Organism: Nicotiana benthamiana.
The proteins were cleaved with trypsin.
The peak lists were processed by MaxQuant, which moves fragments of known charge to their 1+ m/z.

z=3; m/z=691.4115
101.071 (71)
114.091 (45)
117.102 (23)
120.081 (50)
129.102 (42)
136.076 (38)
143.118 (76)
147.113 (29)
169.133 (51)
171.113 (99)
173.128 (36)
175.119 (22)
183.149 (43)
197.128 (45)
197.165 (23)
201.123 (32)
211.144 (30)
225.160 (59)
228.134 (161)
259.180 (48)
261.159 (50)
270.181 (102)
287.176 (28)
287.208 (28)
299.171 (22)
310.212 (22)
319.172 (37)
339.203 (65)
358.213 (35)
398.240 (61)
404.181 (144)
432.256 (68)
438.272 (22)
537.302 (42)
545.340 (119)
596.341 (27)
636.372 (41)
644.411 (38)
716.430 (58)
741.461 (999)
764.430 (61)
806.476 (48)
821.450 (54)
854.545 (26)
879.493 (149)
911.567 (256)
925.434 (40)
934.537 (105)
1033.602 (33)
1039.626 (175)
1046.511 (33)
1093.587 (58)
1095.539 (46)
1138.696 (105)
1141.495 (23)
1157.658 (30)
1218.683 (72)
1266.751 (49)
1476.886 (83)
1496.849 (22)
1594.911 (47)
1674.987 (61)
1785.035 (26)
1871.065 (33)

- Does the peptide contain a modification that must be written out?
  No modifications to list.

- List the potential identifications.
  - GIVQPTPIQVQGLPVILSGR (prob. 0.99)

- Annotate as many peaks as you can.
  101.071 (imm(Q)), 143.118 (a2), 169.133 (internal-PV-CO), 171.113 (b2), 173.128 (internal-LS-CO), 175.119 (y1), 183.149 (internal-PI-CO), 197.128 (internal-PV), 201.123 (internal-LS), 211.144 (internal-PI), 228.134 (internal-VQ), 270.181 (b3), 299.171 (internal-QGL), 310.212 (internal-LPV), 319.172 (y3), 339.203 (internal-PIQ), 398.240 (b4), 432.256 (y4), 438.272 (internal-IVQP), 537.302 (internal-PTPIQ), 545.340 (y5), 596.341 (b6), 636.372 (internal-PTPIQV), 644.411 (y6), 741.461 (y7), 806.476 (b8), 854.545 (y8), 911.567 (y9), 934.537 (b9), 1033.602 (b10), 1039.626 (y10), 1138.696 (y11), 1218.683 (b12), 1266.751 (y12), 1476.886 (y14), 1674.987 (y16), 1785.035 (y17-H2O)

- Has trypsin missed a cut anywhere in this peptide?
  Missed sites: 0.

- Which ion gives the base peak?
  Identity of m/z 741.461: y7 - the last 7 residues (PVILSGR), charge 1+.